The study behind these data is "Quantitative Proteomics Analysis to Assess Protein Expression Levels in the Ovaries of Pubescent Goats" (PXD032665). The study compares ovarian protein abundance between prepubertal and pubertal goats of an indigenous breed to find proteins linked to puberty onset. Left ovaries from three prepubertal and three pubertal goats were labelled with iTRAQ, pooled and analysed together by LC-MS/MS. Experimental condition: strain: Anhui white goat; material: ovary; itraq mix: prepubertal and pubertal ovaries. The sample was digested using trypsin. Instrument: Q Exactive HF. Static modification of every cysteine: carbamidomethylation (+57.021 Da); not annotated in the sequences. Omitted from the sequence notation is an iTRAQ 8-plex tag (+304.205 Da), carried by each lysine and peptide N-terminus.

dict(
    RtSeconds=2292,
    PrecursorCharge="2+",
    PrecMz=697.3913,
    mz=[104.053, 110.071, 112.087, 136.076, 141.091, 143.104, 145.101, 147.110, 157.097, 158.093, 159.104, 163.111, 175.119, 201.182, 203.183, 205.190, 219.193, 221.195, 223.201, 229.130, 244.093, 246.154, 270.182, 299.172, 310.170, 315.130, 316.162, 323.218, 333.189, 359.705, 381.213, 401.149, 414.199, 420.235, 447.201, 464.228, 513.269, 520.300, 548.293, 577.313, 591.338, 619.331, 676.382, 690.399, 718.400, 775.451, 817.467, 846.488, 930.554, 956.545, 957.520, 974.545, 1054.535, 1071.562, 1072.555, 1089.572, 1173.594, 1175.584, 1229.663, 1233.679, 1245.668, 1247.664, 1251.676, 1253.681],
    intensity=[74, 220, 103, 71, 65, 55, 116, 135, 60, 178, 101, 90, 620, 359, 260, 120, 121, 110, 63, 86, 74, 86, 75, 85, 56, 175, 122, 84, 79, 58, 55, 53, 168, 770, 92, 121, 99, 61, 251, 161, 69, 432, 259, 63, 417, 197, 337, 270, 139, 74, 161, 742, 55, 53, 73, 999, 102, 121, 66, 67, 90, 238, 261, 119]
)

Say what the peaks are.
175.12 = y1+ | 246.15 = y2+ | 333.19 = y3+ | 464.23 = y4+ | 577.31 = y5+ | 676.38 = y6+ | 775.45 = y7+ | 846.49 = y8+ | 974.55 = y9+ | 420.24 = b1+ | 548.29 = b2+ | 619.33 = b3+ | 718.40 = b4+ | 817.47 = b5+ | 930.55 = b6+ | 158.09 = y1-NH3+ | 229.13 = y2-NH3+ | 316.16 = y3-NH3+ | 447.20 = y4-NH3+ | 956.55 = y9-H2O+ | 957.52 = y9-NH3+ | 520.30 = a2+ | 591.34 = a3+ | 270.18 = int AVV | 299.17 = int QAV | 104.05 = M immonium | 112.09 = R-NH3 immonium

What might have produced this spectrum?
- DQAVVLMSAR 0.99